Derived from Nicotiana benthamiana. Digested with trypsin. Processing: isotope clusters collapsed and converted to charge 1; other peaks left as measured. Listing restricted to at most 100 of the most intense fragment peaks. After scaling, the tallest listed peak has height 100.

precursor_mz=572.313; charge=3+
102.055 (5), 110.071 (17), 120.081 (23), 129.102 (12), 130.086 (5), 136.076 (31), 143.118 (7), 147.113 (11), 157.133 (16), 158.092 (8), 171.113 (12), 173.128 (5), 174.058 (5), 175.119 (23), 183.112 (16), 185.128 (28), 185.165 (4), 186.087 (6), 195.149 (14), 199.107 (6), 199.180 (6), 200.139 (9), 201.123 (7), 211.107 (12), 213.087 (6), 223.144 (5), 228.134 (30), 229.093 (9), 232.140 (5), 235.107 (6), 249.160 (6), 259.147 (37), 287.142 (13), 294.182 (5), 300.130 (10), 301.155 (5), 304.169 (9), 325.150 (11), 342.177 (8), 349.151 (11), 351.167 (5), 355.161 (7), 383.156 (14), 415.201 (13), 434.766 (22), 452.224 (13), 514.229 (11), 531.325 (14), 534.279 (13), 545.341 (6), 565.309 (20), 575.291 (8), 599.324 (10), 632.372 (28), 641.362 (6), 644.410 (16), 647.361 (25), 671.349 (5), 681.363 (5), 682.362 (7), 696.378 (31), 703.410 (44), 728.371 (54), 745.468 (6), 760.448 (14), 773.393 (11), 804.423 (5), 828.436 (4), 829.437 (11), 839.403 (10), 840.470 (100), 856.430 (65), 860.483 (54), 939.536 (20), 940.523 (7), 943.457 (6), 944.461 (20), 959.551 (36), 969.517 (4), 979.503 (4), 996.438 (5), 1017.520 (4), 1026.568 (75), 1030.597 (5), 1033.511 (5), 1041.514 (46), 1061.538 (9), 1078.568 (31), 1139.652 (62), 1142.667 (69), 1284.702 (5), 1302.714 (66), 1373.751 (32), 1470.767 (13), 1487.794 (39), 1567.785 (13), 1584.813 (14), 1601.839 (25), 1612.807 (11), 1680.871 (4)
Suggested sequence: LNNAYLSVHASSILGR
Assignment confidence: 99%
Next best: none close
Formula: C75H123N23O23
Cleavages seen: 13 of 15
Observed mass: 1713.917 Da
What each peak is:
mz,ion
110.07,immonium H
136.08,immonium Y
158.09,y1-NH3+
175.12,y1+
200.14,a2+
211.11,b2-NH3+
228.13,b2+
232.14,y2+
300.13,internal-NNA
325.15,b3-NH3+
342.18,b3+
349.15,internal-NAY
545.34,y5+
632.37,y6+
671.35,b6-H2O+
703.41,y7+
840.47,y8+
939.54,y9+
1026.57,y10+
1139.65,y11+
1284.70,y12-H2O+
1302.71,y12+
1373.75,y13+
1470.77,y14-NH3+
1487.79,y14+
1584.81,y15-NH3+
1601.84,y15+